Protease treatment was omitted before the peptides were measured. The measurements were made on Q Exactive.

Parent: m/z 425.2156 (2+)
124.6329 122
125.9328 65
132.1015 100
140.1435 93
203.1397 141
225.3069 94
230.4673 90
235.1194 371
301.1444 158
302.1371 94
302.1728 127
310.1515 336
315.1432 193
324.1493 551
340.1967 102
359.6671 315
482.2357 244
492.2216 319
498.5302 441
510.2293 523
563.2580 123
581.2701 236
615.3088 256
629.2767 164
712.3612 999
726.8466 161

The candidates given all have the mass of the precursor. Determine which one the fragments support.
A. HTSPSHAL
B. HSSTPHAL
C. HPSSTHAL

Candidate C, HPSSTHAL. How many b and y ions match? 7 for A, 7 for B and 9 for C.

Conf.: 99%
Assigned peaks:
* 132.10 = y1
* 203.14 = y2
* 235.12 = b2
* 310.15 = int THA
* 315.14 = b6-H2O^2+
* 324.15 = b6^2+
* 340.20 = y3
* 359.67 = b7^2+
* 482.24 = a5
* 492.22 = b5-H2O
* 510.23 = b5
* 581.27 = int PSSTHA
* 615.31 = y6
* 629.28 = b6-H2O
* 712.36 = y7